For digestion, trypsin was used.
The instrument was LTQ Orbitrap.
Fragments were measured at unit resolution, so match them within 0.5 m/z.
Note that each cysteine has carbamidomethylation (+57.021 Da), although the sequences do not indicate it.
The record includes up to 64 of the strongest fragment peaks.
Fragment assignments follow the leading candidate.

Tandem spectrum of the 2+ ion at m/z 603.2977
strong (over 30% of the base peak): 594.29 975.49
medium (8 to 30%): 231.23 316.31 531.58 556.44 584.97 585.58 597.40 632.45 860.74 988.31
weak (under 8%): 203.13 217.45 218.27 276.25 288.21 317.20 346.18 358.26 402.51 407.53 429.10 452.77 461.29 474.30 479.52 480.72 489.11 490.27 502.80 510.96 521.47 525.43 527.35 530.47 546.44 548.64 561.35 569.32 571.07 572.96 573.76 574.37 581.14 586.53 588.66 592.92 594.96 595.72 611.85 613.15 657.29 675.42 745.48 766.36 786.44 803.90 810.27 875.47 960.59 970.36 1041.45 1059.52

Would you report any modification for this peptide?
No modification to report.

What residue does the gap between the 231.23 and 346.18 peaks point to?
The gap equals 114.95 and corresponds to aspartate (D), which has a residue mass of 115.03.

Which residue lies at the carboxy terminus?
The residue is lysine (K).

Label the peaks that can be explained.
203.13: a2; 218.27: y2; 231.23: b2; 346.18: b3; 402.51: y4; 461.29: b4; 531.58: y5; 556.44: b5-H2O; 574.37: b5; 594.29: prec-H2O²⁺; 632.45: y6; 675.42: b6; 745.48: y7; 786.44: b7-H2O; 860.74: y8; 875.47: b8; 975.49: y9; 988.31: b9; 1059.52: b10

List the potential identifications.
TEDDLTEAIAK (secure, 99%)

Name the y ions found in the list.
y2, y4, y5, y6, y7, y8 and y9.

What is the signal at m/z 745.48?
The ion y7 accounts for m/z 745.48: the last 7 residues (LTEAIAK), charge 1+.

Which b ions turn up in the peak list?
b2, b3, b4, b5, b6, b8, b9 and b10.

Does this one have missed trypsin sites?
Missed sites: 0.